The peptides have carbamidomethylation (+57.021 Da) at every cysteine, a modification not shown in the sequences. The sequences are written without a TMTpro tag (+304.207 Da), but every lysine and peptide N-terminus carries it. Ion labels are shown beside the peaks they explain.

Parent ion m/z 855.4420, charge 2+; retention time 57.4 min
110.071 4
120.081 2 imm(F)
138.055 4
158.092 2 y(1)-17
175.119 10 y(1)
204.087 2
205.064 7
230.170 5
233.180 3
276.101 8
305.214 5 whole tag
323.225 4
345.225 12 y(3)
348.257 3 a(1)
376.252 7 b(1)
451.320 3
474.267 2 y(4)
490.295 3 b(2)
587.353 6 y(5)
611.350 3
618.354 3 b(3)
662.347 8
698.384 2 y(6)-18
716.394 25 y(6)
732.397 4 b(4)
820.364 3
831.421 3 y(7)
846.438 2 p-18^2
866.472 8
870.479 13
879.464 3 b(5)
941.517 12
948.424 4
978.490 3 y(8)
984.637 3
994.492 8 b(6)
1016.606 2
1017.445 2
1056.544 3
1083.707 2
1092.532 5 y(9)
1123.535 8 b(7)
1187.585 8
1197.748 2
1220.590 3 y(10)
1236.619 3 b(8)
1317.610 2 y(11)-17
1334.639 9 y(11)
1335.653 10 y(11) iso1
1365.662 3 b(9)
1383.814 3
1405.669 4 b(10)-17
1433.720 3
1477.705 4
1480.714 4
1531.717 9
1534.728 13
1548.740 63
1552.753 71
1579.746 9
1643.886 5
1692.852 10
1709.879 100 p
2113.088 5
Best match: ANQNFDEIEGIR
Conf.: high, 99%
Molecular formula: C67[13C]7H117N19[15N]2O25 | Calculated monoisotopic mass: 1708.8705 Da | Bonds covered: 10 of 11 | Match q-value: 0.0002 | Protein match: Kinase D-interacting substrate of 220 kDa (Kidins220, Q9EQG6) | Location: 1687-1698 | Species: Rattus norvegicus | Precursor neutral mass: 1708.869 Da | Order taken from the database: G10-I11

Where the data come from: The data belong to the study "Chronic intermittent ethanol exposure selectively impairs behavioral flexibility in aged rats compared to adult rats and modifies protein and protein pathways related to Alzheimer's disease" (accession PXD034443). Sample: Rattus norvegicus. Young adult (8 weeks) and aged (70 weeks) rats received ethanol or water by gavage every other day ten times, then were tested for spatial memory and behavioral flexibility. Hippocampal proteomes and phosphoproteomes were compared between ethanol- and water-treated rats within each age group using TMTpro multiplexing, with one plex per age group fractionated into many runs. Recorded for this sample: material: hippocampus; time: aged (70 weeks old at start); tmt mix: ethanol gavage and water gavage rats; fraction: 12. Enzyme: trypsin. The peptides were measured on Q Exactive HF.